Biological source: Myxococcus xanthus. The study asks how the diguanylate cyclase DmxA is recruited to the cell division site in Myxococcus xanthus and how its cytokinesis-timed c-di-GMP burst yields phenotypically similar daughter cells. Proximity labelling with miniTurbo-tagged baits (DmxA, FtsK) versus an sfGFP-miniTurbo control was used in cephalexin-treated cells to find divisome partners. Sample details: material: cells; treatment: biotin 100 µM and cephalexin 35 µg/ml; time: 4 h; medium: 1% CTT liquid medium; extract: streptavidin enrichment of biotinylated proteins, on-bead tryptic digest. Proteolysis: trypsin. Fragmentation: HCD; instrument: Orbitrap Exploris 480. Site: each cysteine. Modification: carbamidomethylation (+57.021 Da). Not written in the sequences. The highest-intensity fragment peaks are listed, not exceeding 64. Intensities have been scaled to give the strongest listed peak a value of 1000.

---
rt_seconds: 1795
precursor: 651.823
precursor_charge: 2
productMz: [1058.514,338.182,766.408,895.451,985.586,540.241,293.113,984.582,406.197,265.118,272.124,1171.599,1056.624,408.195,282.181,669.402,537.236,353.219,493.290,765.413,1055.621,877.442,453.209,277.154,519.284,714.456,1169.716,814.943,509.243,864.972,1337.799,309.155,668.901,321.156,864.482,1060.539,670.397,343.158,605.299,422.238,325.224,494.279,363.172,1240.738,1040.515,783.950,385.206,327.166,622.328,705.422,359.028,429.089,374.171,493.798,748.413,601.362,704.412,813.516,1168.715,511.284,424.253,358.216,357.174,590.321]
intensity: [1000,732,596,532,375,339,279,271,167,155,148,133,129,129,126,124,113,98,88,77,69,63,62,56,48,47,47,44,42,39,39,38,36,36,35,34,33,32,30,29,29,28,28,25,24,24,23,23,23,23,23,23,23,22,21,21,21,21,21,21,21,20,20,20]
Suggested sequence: MLYELLSDYR 0.99
Molecular formula: C59H91N13O18S; Calculated monoisotopic mass: 1301.6326 Da; Share of listed intensity explained: 64%; Backbone bonds with an ion: 8 of 9
Peak annotations: {"265.12": "int(YE-CO)", "277.15": "int(LY)", "293.11": "int(YE)", "321.16": "y2-NH3", "327.17": "y5(2+)", "338.18": "y2", "406.20": "int(LYE)", "408.20": "b3", "453.21": "y3", "509.24": "a4", "519.28": "int(LYEL)", "537.24": "b4", "540.24": "y4", "766.41": "y6", "877.44": "y7-H2O", "895.45": "y7", "1058.51": "y8", "1171.60": "y9"}
Another precursor seems to contribute: GDVIASAPALAPALLSEAKR (3+), giving b3 272.12, b4 385.21, y5 590.32, y9 984.58, y10 1055.62